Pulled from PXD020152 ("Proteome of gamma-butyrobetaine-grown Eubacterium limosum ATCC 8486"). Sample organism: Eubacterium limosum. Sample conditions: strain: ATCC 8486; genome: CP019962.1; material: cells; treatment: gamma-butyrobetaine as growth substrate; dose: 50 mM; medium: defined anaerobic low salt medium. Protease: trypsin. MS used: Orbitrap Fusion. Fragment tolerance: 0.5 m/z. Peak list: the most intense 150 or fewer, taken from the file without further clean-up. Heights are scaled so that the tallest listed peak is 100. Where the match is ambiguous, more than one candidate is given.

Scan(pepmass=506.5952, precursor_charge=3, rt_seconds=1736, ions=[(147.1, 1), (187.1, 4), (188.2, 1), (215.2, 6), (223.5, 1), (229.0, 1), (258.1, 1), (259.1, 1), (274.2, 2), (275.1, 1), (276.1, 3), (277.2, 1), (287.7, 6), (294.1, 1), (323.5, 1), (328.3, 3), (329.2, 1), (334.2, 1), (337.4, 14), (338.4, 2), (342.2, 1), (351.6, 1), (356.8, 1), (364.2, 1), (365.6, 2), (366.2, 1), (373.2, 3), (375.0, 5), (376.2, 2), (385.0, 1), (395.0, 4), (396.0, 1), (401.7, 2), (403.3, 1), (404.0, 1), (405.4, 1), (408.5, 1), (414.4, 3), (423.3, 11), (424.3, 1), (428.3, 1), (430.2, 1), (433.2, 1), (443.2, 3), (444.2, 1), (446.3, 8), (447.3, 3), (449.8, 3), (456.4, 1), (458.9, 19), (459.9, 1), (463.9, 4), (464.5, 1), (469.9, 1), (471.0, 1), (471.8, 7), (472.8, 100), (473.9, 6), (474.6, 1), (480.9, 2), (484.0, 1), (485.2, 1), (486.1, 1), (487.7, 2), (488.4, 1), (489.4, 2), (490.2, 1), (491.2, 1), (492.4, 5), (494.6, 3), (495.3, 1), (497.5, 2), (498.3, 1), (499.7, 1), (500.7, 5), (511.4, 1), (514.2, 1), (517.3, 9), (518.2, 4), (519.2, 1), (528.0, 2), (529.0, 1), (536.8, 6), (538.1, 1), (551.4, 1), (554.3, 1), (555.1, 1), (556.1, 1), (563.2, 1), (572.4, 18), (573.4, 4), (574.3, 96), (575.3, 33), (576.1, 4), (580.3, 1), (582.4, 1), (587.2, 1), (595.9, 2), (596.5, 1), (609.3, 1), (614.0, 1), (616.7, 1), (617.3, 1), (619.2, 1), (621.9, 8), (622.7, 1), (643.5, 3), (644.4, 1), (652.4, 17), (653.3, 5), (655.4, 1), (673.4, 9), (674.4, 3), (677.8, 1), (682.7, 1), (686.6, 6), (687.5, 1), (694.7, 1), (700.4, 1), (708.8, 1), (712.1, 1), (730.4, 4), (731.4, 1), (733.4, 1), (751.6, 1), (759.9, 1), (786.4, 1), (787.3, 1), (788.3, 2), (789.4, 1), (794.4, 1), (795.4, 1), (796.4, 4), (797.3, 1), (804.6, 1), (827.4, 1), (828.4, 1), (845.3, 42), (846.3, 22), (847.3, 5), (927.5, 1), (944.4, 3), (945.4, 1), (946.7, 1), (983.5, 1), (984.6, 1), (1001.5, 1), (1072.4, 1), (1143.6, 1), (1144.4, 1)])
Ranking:
1. TLLDETGDVGAAVEK - 99%
Mods: none; Precursor mass error: +1.1 ppm; Backbone bonds with an ion: 10 of 14; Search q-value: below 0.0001; Protein: D-3-phosphoglycerate dehydrogenase (B2M23_00270, A0AAC9W1P4); Residues: 111-125
Peaks accounted for: {"187.1": "a2", "215.2": "b2", "276.1": "y2", "287.7": "y6++", "337.4": "y7++", "365.6": "b7++", "375.0": "y3", "395.0": "y8++", "423.3": "y9++ or b8++", "443.2": "b4", "444.2": "b4 isotope", "446.3": "y4", "447.3": "y4 isotope", "463.9": "b9-H2O++", "472.8": "b9++", "492.4": "b10-H2O++", "517.3": "y5", "518.2": "y5 isotope", "536.8": "b11++", "572.4": "b12++ or b5", "574.3": "y6", "575.3": "y6 isotope", "621.9": "b13++", "652.4": "y13++", "673.4": "b6 or y7", "686.6": "b14++", "730.4": "b7", "731.4": "b7 isotope", "845.3": "y9 or b8", "944.4": "b9", "945.4": "b9 isotope"}